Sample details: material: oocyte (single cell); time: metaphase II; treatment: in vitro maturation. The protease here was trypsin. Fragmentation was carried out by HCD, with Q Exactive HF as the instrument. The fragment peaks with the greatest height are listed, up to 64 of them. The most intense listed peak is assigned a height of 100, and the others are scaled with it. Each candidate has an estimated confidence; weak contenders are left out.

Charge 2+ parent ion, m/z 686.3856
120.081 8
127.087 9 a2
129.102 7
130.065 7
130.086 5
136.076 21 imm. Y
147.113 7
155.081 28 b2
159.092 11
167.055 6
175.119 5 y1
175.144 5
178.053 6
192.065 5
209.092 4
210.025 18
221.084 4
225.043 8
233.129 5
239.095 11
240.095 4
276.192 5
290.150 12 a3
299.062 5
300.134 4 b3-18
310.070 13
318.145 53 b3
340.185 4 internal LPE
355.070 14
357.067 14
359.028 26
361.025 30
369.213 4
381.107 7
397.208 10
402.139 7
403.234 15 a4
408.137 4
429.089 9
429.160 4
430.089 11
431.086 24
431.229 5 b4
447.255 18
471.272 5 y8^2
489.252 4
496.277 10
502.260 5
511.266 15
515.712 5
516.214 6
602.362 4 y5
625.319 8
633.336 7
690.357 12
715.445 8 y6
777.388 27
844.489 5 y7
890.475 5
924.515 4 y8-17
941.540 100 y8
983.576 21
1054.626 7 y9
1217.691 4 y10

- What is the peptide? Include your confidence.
  GPYLPELLSNIR (99%)

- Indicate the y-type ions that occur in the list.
  y1, y5, y6, y7, y8, y9 and y10.